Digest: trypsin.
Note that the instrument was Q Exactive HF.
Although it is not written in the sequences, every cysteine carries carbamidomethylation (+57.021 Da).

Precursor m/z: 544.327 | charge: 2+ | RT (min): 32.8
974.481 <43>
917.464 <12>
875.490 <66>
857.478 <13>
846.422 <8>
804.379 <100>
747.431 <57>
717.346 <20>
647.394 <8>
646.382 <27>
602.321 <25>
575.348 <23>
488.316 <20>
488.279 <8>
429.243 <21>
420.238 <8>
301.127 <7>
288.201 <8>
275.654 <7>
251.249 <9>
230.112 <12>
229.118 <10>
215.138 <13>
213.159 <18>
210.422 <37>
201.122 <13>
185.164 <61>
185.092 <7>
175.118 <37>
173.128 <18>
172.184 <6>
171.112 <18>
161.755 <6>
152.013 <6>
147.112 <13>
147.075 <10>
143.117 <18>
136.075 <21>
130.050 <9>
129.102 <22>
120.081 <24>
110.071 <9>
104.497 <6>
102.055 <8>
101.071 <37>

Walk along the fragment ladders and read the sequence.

For precursor m/z 544.327 and charge 2+: neutral mass 1086.639 Da.

y series, C-terminal end first, starting from the mass of water plus a proton (19.018):
y1 175.118: +156.100 = R
y2 288.201: +113.083 = L/I
y4 488.316: +200.115 = a gap consistent with L/I + S, or T + V
y5 575.348: +87.032 = S
y6 646.382: +71.034 = A
y7 747.431: +101.049 = T
y8 875.490: +128.059 = Q
What remains between the final y ion and the whole peptide (MH+)? 212.16 = a gap consistent with L/I + V

Putting the steps together: (212.16 Da)QTAS(200.115 Da)LR. This is not a full sequence. L = Leu or Ile.

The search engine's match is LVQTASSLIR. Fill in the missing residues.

The gap of 212.16 is LV, calculated 212.152.
The gap of 200.115 is SL, calculated 200.116.
Peptide mass: 1086.640 Da (calculated).

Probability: 0.99
Labelled peaks: 101.071 (imm Q), 175.118 (y(1)), 185.164 (a(2)), 213.159 (b(2)), 288.201 (y(2)), 429.243 (y(8)-H2O^2), 488.316 (y(4)), 575.348 (y(5)), 646.382 (y(6)), 747.431 (y(7)), 857.478 (y(8)-H2O), 875.490 (y(8))